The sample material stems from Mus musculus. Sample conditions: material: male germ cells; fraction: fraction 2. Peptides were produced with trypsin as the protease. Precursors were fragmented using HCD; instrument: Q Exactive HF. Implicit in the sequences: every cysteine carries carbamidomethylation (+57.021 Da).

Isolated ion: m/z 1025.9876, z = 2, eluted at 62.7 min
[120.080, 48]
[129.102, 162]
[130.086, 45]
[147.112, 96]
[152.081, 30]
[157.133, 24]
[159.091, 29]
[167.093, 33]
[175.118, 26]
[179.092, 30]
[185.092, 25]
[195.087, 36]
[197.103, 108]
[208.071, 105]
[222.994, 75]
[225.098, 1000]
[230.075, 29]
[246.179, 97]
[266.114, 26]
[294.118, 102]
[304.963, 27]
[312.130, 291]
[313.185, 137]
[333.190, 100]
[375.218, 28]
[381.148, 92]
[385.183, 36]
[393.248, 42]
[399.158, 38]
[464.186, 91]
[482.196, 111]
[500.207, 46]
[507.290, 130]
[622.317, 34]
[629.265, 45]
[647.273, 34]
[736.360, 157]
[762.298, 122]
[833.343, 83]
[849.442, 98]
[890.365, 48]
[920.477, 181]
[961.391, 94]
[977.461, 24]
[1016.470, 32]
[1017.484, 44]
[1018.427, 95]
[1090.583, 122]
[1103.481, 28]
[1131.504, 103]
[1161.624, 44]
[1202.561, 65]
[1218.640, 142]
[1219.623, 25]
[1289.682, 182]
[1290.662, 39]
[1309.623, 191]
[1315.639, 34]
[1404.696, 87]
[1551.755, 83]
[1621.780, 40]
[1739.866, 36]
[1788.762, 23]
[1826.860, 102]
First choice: SHSSTFDAGAGIALNDNFVK
Confidence in the match: 99%
Formula: C89H135N25O31
Backbone bonds with an ion: 18 of 19
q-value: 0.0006
Observed mass: 2049.961 Da
Order taken from the database: S1-H2
Peak assignments: imm F (120.080), y1-H2O (129.102), y1-NH3 (130.086), y1 (147.112), a2 (197.103), b2 (225.098), ND internal (230.075), y2 (246.179), b3-H2O (294.118), b3 (312.130), AGIA internal (313.185), b4-H2O (381.148), y3 (393.248), b4 (399.158), b5-H2O (482.196), b5 (500.207), y4 (507.290), y5 (622.317), b6-H2O (629.265), b6 (647.273), y6 (736.360), b7 (762.298), b8 (833.343), y7 (849.442), b9 (890.365), y8 (920.477), b10 (961.391), precursor-NH3²⁺ (1017.484), b11 (1018.427), y10 (1090.583), b12 (1131.504), y11 (1161.624), b13 (1202.561), y12 (1218.640), y13 (1289.682), b14 (1315.639), y14 (1404.696), y15 (1551.755), y17 (1739.866), b18-NH3 (1788.762), y18 (1826.860)